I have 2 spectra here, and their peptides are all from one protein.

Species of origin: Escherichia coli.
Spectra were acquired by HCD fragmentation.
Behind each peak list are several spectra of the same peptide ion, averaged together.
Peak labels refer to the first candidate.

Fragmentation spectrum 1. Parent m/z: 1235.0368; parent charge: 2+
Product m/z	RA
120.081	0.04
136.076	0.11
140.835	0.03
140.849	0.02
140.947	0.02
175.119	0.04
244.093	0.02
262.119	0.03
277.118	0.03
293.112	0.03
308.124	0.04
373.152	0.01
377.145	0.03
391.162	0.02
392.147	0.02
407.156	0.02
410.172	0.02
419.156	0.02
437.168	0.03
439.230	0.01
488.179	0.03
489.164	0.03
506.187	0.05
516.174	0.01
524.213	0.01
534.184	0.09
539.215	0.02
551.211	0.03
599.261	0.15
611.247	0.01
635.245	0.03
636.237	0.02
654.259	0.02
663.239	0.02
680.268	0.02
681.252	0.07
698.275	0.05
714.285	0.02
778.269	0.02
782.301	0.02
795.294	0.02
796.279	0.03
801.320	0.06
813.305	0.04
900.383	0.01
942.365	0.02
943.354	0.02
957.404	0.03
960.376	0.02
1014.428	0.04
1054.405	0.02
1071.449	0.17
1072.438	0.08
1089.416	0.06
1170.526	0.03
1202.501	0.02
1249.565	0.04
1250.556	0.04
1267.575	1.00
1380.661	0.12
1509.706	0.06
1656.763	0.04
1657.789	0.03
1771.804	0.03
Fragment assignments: 175.12 y1 +R; 439.23 y3 +YT; 599.26 y4 +C[+57.0215]; 714.29 y5 +D; 801.32 y6 +S; 900.38 y7 +V; 957.40 y8 +G; 1014.43 y9 +G; 1071.45 y10 +G; 1170.53 y11 +V; 1267.58 y12 +P; 1380.66 y13 +I; 1509.71 y14 +E; 1656.76 y15 +F; 1771.80 y16 +D; 308.12 b3 +SGY; 437.17 b4 +E; 551.21 b5 +N; 698.28 b6 +F; 813.31 b7 +D; 960.38 b8 +F; 1089.42 b9 +E; 1202.50 b10 +I; 1249.57 y12-18; 1250.56 y12-17; 419.16 b4-18; 534.18 b5-17; 680.27 b6-18; 681.25 b6-17; 795.29 b7-18; 796.28 b7-17; 942.37 b8-18; 943.35 b8-17; 244.09 internal EN; 262.12 internal NF; 277.12 internal FE; 293.11 internal YE; 373.15 internal ENF-18; 377.15 internal NFD; 391.16 internal ENF; 392.15 internal DFE; 407.16 internal YEN; 410.17 internal FDF; 506.19 internal ENFD; 524.21 internal NFDF; 539.22 internal FDFE; 120.08 immonium F; 136.08 immonium Y; 1072.44 y10 isotope; 1657.79 y15 isotope
Leading candidate: SGYENFDFEIPVGGGVSDC[+57.0215]YTR
Conf.: very high

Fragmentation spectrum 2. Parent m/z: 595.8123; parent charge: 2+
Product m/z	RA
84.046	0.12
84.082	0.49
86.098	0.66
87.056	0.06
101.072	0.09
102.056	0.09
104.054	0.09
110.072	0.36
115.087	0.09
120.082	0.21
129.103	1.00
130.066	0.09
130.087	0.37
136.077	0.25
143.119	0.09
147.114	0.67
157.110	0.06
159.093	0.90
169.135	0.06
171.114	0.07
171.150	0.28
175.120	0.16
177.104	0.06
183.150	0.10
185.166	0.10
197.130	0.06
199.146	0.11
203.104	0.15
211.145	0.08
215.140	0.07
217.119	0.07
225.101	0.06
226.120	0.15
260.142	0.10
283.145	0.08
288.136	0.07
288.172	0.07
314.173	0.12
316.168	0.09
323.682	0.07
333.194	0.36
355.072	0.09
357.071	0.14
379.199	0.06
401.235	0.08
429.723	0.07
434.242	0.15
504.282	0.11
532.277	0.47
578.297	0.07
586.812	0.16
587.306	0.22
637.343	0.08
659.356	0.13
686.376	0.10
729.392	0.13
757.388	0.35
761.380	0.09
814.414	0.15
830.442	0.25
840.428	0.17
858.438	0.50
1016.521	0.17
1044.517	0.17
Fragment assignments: 147.11 y1 +K; 333.19 y2 +W; 434.24 y3 +T; 659.36 y5 +PQ; 401.24 b3 +RIM; 532.28 b4 +M; 757.39 b6 +PQ; 379.20 b6^2; 858.44 b7 +T; 429.72 b7^2; 1044.52 b8 +W; 129.10 y1-18; 130.09 y1-17; 316.17 y2-17; 840.43 b7-18; 504.28 a4; 729.39 a6; 830.44 a7; 1016.52 a8; 586.81 parent-18^2; 587.31 parent-17^2; 226.12 internal PQ; 260.14 internal TW-28; 288.14 internal TW; 84.05 immonium Q-17; 84.08 immonium K-17; 86.10 immonium L/I; 101.07 immonium Q; 104.05 immonium M; 159.09 immonium W
Leading candidate: RIMMPQTWK
Conf.: very high

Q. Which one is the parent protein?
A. NADH-quinone oxidoreductase subunit C/D (nuoC, P33599).

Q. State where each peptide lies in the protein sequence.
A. RIMMPQTWK (153-161), SGYENFDFEIPVGGGVSDCYTR (441-462).

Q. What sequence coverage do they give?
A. Sequence coverage: 31/596 residues, 5%.